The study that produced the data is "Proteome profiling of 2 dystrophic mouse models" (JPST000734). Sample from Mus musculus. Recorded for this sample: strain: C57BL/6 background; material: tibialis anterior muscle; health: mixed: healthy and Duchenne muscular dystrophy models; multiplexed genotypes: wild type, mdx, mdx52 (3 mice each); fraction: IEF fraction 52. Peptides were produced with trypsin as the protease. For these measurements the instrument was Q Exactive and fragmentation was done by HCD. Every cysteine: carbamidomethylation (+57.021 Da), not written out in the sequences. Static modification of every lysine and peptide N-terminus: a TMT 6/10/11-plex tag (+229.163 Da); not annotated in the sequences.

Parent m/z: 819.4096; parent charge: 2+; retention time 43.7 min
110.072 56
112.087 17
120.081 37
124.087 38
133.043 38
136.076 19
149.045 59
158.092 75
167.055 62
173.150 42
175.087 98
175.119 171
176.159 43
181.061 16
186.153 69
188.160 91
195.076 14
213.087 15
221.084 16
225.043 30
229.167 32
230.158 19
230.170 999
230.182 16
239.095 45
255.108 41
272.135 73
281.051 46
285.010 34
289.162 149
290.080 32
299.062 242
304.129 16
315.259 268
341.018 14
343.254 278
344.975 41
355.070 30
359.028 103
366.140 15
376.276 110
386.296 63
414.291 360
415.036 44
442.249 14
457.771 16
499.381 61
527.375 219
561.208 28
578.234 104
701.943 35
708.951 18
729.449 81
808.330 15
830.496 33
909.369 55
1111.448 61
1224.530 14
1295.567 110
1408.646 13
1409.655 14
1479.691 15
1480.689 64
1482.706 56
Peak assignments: y1 175.119 | y2 289.162 | y4 578.234 | y6 808.330 | y7 909.369 | y8 1111.448 | y9 1224.530 | y10 1295.567 | b1 343.254 | b2 414.291 | b3 527.375 | b4 729.449 | b5 830.496 | y1-NH3 158.092 | y2-NH3 272.135 | y4-NH3 561.208 | a1 315.259 | a2 386.296 | a3 499.381 | int(EC) 290.080 | int(W[Oxidation]T) 304.129 | R-NH3 immonium 112.087 | C(cam) immonium 133.043 | tag ion 230.170
Matches:
1. IAIW[Oxidation]TTECENR, probability 90%
Mods: oxidation on W4
Formula: C67[13C]4H113N18[15N]O23S
Monoisotopic mass: 1636.8082 Da
Precursor mass error: -2.2 ppm
Share of listed intensity explained: 65%
Organism: Mus musculus
Neutral mass: 1636.805 Da
Residues the ladder does not order: T6-E7, C8-E9